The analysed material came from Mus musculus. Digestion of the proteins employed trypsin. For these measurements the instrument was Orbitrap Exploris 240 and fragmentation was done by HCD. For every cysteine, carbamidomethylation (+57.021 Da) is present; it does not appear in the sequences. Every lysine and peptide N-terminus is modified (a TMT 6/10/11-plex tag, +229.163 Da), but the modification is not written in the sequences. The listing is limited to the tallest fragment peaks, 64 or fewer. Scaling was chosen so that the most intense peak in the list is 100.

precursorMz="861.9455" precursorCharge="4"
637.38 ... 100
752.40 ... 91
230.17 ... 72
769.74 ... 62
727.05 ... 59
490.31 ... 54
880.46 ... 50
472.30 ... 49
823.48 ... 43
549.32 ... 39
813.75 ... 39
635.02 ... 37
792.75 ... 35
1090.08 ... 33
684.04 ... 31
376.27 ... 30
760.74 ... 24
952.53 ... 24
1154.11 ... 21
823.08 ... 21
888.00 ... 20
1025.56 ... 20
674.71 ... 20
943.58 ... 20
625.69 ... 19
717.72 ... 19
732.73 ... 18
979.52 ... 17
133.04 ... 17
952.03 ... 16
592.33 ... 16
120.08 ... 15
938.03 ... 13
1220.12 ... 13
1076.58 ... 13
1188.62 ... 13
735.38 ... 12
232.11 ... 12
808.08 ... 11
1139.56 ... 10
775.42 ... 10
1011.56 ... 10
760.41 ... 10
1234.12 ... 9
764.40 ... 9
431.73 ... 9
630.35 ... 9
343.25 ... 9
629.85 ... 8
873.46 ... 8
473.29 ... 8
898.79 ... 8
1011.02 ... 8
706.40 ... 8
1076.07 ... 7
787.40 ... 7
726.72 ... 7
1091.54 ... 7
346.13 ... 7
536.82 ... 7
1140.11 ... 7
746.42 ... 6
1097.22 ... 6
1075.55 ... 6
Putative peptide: LGKADETKDEQFEQCVQNFNK
Confidence: strong, 90%
Runners-up: n/a
Modified residues: only the fixed ones | Elemental formula: C139[13C]16H246N34[15N]4O47S | Matched intensity: 60% | Bonds covered: 14 of 20 | Protein: Myc box-dependent-interacting protein 1 (Bin1, O08539) | Species: Mus musculus | Order not fixed by the main ion series: G2-D5, T7-D9, V16-Q17
Identified fragments:
ion	m/z
immonium F	120.08
immonium C(cam)	133.04
cleaved tag	230.17
b1	343.25
y1	376.27
y5-NH3++	431.73
b5++	472.30
y2-NH3	473.29
y2	490.31
b6++	536.82
b9+++	549.32
b10+++	592.33
b11+++	635.02
y3	637.38
b12+++	684.04
b13+++	727.05
b14+++	769.74
b15+++	823.08
b9++	823.48
b10++	888.00
b17+++	898.79
b5	943.58
b11++	952.03
b11++ isotope	952.53
b12++	1025.56
b13++	1090.08
b14++	1154.11
b15++	1234.12